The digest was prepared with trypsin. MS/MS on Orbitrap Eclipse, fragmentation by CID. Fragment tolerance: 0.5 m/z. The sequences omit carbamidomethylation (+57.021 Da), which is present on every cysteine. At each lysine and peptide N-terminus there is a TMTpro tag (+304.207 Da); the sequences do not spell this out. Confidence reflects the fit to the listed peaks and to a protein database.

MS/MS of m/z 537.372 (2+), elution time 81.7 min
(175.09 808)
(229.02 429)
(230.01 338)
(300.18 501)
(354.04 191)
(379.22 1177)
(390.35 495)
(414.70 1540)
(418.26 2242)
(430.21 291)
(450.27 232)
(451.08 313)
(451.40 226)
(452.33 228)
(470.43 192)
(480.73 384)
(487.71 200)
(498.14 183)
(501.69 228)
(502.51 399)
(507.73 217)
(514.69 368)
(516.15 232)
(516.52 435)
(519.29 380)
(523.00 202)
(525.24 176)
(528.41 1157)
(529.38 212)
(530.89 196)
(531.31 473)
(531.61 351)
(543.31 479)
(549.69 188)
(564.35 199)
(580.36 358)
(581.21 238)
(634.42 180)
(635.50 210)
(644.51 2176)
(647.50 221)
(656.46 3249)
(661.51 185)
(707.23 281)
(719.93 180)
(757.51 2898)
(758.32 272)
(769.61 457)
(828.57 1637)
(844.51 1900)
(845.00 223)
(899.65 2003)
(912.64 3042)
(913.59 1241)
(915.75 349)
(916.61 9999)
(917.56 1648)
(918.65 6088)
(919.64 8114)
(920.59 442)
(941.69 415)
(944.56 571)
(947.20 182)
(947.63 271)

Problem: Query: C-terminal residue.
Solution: Arginine [R].

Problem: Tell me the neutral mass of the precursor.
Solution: 1072.729 Da, calculated as (m/z − 1.00728) × 2.

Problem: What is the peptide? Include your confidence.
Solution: LLLLAAR
Reliability: fairly confident, 90%
Alternative assignments: IILLAAR (doubtful, 5%)
These differ only by I and L, which have the same mass.

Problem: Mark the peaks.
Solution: y(6)+ (656.46) | b(4)+ (757.51) | b(1)+ (418.26) | b(3)+ (644.51) | b(6)+ (899.65) | b(5)+ (828.57) | prec-H2O++ (528.41) | y(1)+ (175.09) | y(3)-NH3+ (300.18) | a(1)+ (390.35) | y(5)+ (543.31) | b(2)+ (531.31) | y(2)-NH3+ (229.02) | y(4)+ (430.21) | b(4)+ isotope (758.32)

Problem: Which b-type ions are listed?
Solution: b1, b2, b3, b4, b5 and b6.

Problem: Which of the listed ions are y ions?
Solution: y1, y4, y5 and y6.

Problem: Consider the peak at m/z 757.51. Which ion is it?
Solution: m/z: 757.51 | Ion: b(4)+ | Description: the first 4 residues (LLLL), charge 1+

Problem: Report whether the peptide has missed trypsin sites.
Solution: Missed sites: 0.